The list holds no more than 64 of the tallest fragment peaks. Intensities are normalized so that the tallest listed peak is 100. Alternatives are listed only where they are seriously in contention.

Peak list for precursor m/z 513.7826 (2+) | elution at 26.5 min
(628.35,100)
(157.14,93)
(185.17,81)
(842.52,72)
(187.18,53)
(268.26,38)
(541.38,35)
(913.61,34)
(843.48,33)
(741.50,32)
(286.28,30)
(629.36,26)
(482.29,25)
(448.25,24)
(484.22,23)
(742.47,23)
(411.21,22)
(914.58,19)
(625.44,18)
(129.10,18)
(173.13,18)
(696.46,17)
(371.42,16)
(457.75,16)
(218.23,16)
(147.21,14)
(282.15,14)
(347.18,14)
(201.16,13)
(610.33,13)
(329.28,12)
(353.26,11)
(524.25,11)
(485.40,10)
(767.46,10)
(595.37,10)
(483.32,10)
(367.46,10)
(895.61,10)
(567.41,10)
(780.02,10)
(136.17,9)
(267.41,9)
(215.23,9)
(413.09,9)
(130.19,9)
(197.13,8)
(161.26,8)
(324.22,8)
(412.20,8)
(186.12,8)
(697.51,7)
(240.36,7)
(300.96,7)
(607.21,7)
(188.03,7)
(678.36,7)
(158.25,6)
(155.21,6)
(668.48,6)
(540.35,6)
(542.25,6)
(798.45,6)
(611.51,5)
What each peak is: 147.21 is y1 +K | 218.23 is y2 +A | 347.18 is y3 +E | 484.22 is y4 +H | 541.38 is y5 +G | 628.35 is y6 +S | 741.50 is y7 +I | 842.52 is y8 +T | 913.61 is y9 +A | 185.17 is b2 +IA | 286.28 is b3 +T | 129.10 is y1-H2O | 201.16 is y2-NH3 | 329.28 is y3-H2O | 610.33 is y6-H2O | 268.26 is b3-H2O | 157.14 is a2 | 371.42 is y7++ or a4 | 542.25 is y5 M+1 | 611.51 is y6-H2O M+1 | 629.36 is y6 M+1 | 843.48 is y8 M+1 | 914.58 is y9 M+1
Best match: IATISGHEAK
Confidence: 99%
Mods: none
Elemental formula: C44H75N13O15
Calculated monoisotopic mass: 1025.5506 Da
Precursor mass error: +0.1 ppm
Matched intensity: 60%
Measured neutral mass: 1025.551 Da
Order not shown by the fragments: none

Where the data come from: organism=Flavobacterium sp. 316. Sample details: strain: DSM2064 (UW101); treatment: phosphate replete; dose: 1.4 mM KH2PO4; medium: Minimal A medium with glucose. Protease: trypsin. MS/MS acquired on Orbitrap Fusion ETD. Fragment m/z values are accurate only to about 0.5.